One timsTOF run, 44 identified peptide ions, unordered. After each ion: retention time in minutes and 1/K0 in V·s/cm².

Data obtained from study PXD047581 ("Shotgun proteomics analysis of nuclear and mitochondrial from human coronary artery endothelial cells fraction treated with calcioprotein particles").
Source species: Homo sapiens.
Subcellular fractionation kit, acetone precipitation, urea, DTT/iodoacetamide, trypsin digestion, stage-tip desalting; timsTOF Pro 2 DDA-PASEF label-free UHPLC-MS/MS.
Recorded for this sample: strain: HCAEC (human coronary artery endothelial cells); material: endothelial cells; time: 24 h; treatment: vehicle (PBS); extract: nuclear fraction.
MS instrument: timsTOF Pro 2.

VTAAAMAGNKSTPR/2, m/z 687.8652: 8.8 min, 1/K0 1.051
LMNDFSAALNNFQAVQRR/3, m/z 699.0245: 39.7 min, 1/K0 0.945
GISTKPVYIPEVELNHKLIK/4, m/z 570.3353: 31.3 min, 1/K0 0.835
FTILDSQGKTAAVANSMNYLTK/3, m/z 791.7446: 38.8 min, 1/K0 1.069
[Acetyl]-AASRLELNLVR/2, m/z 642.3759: 34.5 min, 1/K0 0.975
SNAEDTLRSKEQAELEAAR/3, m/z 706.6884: 19.0 min, 1/K0 0.969
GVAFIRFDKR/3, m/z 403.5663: 19.1 min, 1/K0 0.719
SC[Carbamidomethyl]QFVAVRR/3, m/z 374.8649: 10.8 min, 1/K0 0.700
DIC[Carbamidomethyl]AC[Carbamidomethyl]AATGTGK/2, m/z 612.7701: 11.6 min, 1/K0 0.915
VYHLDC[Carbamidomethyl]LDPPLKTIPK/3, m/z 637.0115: 31.8 min, 1/K0 0.924
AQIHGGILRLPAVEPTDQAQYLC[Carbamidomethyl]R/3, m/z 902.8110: 35.8 min, 1/K0 1.006
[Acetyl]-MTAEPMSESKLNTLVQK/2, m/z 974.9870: 35.2 min, 1/K0 1.166
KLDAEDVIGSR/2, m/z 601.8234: 17.8 min, 1/K0 0.898
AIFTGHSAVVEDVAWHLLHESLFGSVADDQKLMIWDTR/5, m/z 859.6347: 52.3 min, 1/K0 1.064
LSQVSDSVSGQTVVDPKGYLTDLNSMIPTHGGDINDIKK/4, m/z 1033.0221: 43.9 min, 1/K0 1.101
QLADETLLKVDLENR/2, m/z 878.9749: 34.5 min, 1/K0 1.110
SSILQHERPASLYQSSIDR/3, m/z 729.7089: 21.3 min, 1/K0 0.912
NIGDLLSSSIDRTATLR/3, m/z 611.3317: 41.4 min, 1/K0 0.870
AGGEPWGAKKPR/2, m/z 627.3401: 8.1 min, 1/K0 0.954
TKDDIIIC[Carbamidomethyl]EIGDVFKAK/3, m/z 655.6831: 43.0 min, 1/K0 0.930
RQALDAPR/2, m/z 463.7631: 10.4 min, 1/K0 0.865
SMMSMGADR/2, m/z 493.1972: 13.5 min, 1/K0 0.816
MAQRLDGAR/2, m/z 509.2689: 7.9 min, 1/K0 0.854
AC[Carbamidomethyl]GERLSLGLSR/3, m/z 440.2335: 18.2 min, 1/K0 0.784
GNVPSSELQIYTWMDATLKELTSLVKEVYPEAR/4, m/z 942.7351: 54.6 min, 1/K0 1.122
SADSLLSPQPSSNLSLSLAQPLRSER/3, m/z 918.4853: 42.0 min, 1/K0 1.006
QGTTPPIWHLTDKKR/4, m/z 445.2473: 16.2 min, 1/K0 0.758
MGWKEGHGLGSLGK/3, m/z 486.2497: 16.5 min, 1/K0 0.776
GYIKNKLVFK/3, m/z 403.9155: 14.3 min, 1/K0 0.702
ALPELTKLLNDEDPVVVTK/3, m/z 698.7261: 45.1 min, 1/K0 0.877
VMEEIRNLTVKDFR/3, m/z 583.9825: 28.7 min, 1/K0 0.842
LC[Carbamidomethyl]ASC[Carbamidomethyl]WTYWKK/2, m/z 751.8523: 24.6 min, 1/K0 1.025
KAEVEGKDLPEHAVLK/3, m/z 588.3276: 13.1 min, 1/K0 0.876
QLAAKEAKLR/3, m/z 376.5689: 8.0 min, 1/K0 0.748
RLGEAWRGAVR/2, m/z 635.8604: 11.5 min, 1/K0 0.946
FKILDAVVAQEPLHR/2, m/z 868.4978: 34.9 min, 1/K0 1.180
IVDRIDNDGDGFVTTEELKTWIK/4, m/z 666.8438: 41.6 min, 1/K0 0.930
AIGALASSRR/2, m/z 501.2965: 8.9 min, 1/K0 0.869
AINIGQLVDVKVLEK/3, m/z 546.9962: 43.1 min, 1/K0 0.846
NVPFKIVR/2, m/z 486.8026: 18.4 min, 1/K0 0.845
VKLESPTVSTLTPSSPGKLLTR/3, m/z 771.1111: 32.2 min, 1/K0 1.010
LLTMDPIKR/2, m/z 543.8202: 20.9 min, 1/K0 0.915
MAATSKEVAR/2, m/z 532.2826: 7.5 min, 1/K0 0.904
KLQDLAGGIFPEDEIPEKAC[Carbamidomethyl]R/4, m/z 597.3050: 34.9 min, 1/K0 0.836